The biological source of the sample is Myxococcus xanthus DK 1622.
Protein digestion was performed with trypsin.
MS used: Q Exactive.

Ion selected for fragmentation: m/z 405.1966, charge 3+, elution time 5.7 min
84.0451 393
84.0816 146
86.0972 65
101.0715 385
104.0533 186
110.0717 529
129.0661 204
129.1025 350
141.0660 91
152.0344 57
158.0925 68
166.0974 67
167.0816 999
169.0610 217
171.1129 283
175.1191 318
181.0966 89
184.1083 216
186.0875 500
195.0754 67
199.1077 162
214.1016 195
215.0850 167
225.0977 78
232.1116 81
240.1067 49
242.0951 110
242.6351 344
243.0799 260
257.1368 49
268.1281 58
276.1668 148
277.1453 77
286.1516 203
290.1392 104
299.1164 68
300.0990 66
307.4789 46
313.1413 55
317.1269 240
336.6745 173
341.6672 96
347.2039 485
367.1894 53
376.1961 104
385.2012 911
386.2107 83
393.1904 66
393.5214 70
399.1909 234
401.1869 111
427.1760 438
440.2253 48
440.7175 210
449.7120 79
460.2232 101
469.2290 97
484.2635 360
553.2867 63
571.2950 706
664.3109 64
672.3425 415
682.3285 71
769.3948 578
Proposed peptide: QMGQPTSHATR (prob. 0.99)
PTMs: none
Formula: C48H80N18O17S
Calculated monoisotopic mass: 1212.5670 Da
Precursor error: +0.8 ppm
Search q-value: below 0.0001
Protein: Aha1 domain protein (MXAN_2836, Q1D8H6)
Location: 72-82
Order not shown by the fragments: Q1-G3
Peak assignments: y7++ 385.2012, y5+ 571.2950, y7+ 769.3948, imm. H 110.0717, int GQ 186.0875, y3+ 347.2039, b4-H2O+ 427.1760, y6+ 672.3425, imm. Q-NH3 84.0451, a1+ 101.0715, y4+ 484.2635, y4++ 242.6351, y1+ 175.1191, int PT-CO 171.1129, b2-NH3+ 243.0799, b3+ 317.1269, prec-H2O+++ 399.1909, y8-NH3++ 440.7175, y5++ 286.1516, imm. M 104.0533, y6++ 336.6745, int PT 199.1077, y2+ 276.1668, b2-H2O+ 242.0951, y7-H2O++ 376.1961, y9-NH3++ 469.2290, int PT-H2O 181.0966, a2+ 232.1116, int SH 225.0977, y5-H2O++ 277.1453, y1-NH3+ 158.0925, b3-H2O+ 299.1164, b3-NH3+ 300.0990, y5-H2O+ 553.2867, y8-H2O++ 440.2253